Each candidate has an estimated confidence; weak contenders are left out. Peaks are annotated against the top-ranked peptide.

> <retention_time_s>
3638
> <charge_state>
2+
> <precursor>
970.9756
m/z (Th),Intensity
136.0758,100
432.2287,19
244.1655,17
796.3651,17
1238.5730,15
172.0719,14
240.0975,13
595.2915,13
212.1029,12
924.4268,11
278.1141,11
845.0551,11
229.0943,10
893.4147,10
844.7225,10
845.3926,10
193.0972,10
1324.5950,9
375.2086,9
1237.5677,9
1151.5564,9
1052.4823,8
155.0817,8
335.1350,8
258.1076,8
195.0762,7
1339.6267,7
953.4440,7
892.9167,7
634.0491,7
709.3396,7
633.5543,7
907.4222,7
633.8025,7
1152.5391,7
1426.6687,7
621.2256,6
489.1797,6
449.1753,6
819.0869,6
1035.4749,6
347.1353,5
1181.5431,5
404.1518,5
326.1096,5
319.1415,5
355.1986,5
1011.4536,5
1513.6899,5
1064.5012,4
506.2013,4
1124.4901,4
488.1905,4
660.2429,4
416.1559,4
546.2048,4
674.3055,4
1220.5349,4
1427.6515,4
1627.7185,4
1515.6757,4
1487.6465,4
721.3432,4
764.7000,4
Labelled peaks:
y2 +PK: 244.1655
y9: 1064.5012
y10 +S: 1151.5564
y11 +S: 1238.5730
y12 +T: 1339.6267
y13 +S: 1426.6687
y14 +S: 1513.6899
y15 +N: 1627.7185
y3-18: 355.1986
b13-17: 1324.5950
Ranking: {"LSLNSSTSSETSFNLEPK": 0.90}
Mods: none
Precursor mass error: -0.4 ppm
Explained intensity: 14%
Bonds covered: 8 of 17
Precursor neutral mass: 1939.937 Da
Order not fixed by the main ion series: L1-L3, E10-E16, P17-K18

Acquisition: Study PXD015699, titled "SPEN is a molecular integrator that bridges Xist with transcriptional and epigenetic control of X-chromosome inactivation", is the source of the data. Sample species: Mus musculus. Experimental condition: material: nuclear extract; extract: GFP-trap immunoprecipitate. Proteins were cut into peptides with trypsin. Run on Q Exactive HF-X, fragmented with HCD.